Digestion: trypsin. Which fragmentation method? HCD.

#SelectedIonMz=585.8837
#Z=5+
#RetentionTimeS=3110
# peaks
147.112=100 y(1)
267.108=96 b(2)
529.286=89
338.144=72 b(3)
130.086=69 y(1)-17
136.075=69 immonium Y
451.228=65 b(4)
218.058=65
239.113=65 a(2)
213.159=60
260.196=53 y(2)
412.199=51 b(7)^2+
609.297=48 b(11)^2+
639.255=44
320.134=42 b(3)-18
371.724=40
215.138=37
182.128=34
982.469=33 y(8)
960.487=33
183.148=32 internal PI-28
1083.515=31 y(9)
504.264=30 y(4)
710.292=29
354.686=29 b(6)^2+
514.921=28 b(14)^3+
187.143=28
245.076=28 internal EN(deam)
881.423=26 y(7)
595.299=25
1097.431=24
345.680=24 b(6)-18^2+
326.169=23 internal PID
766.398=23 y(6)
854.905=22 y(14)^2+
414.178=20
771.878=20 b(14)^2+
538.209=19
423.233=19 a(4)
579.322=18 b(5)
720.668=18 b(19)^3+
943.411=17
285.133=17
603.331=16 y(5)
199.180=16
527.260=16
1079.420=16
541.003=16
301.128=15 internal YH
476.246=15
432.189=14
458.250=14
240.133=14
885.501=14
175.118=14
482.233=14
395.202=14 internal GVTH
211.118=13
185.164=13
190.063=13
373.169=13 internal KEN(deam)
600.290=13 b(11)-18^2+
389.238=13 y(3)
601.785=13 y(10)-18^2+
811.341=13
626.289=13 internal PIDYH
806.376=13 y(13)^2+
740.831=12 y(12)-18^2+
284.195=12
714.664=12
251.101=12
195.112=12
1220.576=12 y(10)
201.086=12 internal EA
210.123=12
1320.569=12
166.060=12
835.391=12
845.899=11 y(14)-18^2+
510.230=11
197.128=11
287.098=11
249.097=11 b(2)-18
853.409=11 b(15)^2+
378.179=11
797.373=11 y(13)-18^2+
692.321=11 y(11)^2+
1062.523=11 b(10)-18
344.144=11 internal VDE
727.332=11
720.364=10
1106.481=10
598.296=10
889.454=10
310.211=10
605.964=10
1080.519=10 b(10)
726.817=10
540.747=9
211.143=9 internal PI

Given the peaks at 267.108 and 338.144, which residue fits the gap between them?
The residue mass of alanine (A) is 71.037, which matches the gap of 71.036.

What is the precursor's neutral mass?
In daltons, 2924.382, from (m/z − 1.00728) × 5.

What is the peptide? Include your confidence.
HEALKEN(deam)GVTHPIDYHTTDYVDEIK (99%)

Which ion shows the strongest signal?
For m/z 147.112, the assignment is y(1): the last residue (K), charge 1+.

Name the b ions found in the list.
b2, b3, b4, b5, b6, b7, b10, b11, b14, b15 and b19.